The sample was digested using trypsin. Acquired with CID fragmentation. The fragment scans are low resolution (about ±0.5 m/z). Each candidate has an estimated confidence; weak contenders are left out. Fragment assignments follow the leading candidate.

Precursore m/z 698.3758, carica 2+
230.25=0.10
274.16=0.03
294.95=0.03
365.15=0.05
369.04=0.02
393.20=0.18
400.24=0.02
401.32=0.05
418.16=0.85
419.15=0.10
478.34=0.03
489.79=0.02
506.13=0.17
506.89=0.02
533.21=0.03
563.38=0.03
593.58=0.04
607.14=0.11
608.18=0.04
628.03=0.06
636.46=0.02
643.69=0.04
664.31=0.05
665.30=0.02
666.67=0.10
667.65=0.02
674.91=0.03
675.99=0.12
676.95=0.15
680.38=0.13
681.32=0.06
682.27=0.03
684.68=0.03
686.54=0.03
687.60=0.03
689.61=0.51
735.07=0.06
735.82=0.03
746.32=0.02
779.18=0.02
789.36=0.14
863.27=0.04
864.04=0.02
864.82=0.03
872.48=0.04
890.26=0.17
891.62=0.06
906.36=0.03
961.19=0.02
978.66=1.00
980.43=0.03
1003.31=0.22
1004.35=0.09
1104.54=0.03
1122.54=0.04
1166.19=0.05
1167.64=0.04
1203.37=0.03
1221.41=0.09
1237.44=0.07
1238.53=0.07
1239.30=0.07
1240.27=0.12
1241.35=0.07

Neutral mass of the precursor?
(m/z − 1.00728) × 2 = 1394.737 Da.

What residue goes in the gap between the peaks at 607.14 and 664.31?
Gap: 57.17 | Match: glycine (G) | Residue mass: 57.02

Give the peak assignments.
274.16 y2, 418.16 y4, 533.21 y5, 789.36 y8, 890.26 y9, 1003.31 y10, 393.20 b1, 506.13 b2, 607.14 b3, 664.31 b4, 863.27 b6, 978.66 b7, 1122.54 b9, 1221.41 b10, 961.19 b7-NH3, 1104.54 b9-H2O, 1203.37 b10-H2O, 365.15 a1, 689.61 precursor-H2O++, 419.15 y4 iso1, 608.18 b3 iso1, 665.30 b4 iso1, 1004.35 y10 iso1

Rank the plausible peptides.
[+229.1629]-YLTGAQDGSVR - very strong

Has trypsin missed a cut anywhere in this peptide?
The peptide contains none.

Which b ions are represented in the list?
b1, b2, b3, b4, b6, b7, b9 and b10.

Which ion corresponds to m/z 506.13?
m/z 506.13 is b2: the first 2 residues (YL), charge 1+.